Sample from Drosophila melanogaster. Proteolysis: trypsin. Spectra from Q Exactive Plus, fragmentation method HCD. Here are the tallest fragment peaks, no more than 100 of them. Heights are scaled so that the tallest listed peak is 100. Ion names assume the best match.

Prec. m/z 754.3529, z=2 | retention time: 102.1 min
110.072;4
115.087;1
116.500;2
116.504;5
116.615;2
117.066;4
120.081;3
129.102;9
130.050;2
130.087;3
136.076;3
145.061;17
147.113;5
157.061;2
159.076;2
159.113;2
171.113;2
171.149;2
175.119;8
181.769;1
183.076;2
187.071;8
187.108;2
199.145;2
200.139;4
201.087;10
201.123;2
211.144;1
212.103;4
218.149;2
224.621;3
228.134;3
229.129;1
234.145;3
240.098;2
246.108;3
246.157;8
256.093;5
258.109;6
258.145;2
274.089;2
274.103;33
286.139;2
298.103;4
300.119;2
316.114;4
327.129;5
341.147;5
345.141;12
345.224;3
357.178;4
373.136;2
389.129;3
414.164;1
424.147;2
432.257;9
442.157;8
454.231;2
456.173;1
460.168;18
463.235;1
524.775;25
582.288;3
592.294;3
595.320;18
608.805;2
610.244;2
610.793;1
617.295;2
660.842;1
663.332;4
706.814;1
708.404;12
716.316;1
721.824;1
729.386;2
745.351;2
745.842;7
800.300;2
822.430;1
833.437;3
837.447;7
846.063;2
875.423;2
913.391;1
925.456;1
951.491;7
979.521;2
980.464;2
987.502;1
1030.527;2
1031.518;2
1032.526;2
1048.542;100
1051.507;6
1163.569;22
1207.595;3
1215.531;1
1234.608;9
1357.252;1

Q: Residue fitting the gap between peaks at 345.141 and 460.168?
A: Gap of 115.027 observed, consistent with residue mass 115.027 for aspartate (D).

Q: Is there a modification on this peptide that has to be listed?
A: No, none.

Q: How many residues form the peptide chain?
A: 14 residues.

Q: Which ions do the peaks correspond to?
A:
| m/z | ion |
|---|---|
| 117.066 | a2 |
| 136.076 | immonium Y |
| 145.061 | b2 |
| 159.076 | internal GE-CO |
| 159.113 | internal SV-CO |
| 171.113 | internal VA |
| 175.119 | y1 |
| 183.076 | internal EA-H2O |
| 187.071 | internal GE |
| 187.108 | internal SV |
| 201.087 | internal EA |
| 212.103 | internal PN |
| 229.129 | y2-NH3 |
| 240.098 | internal GEA-H2O |
| 246.108 | a3 |
| 246.157 | y2 |
| 256.093 | b3-H2O |
| 258.109 | internal GEA |
| 258.145 | internal SVA |
| 274.103 | b3 |
| 298.103 | internal EAD-H2O |
| 316.114 | internal EAD |
| 327.129 | b4-H2O |
| 341.147 | internal PNE |
| 345.141 | b4 |
| 345.224 | y3 |
| 357.178 | internal NEI |
| 373.136 | internal GEAD |
| 432.257 | y4 |
| 442.157 | b5-H2O |
| 454.231 | internal PNEI |
| 456.173 | internal DPNE |
| 460.168 | b5 |
| 524.775 | y9²⁺ |
| 582.288 | y10²⁺ |
| 595.320 | y5 |
| 608.805 | y11-H2O²⁺ |
| 617.295 | internal PNEIY |
| 708.404 | y6 |
| 745.351 | precursor-H2O²⁺ |
| 745.842 | precursor-NH3²⁺ |
| 800.300 | b8 |
| 837.447 | y7 |
| 913.391 | b9 |
| 951.491 | y8 |
| 1030.527 | y9-H2O |
| 1031.518 | y9-NH3 |
| 1032.526 | y9-NH3 M+1 |
| 1048.542 | y9 |
| 1163.569 | y10 |
| 1234.608 | y11 |

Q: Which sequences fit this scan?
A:
1) SGEADPNEIYSVAR 0.99

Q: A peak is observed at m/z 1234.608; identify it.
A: The annotation at m/z 1234.608 is y11, which stands for the last 11 residues (ADPNEIYSVAR), charge 1+.

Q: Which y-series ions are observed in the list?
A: y1, y2, y3, y4, y5, y6, y7, y8, y9, y10 and y11.

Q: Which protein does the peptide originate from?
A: Trio (trio, Q7KY09), residues 632 to 645 (other genes whose proteins hold it: 1).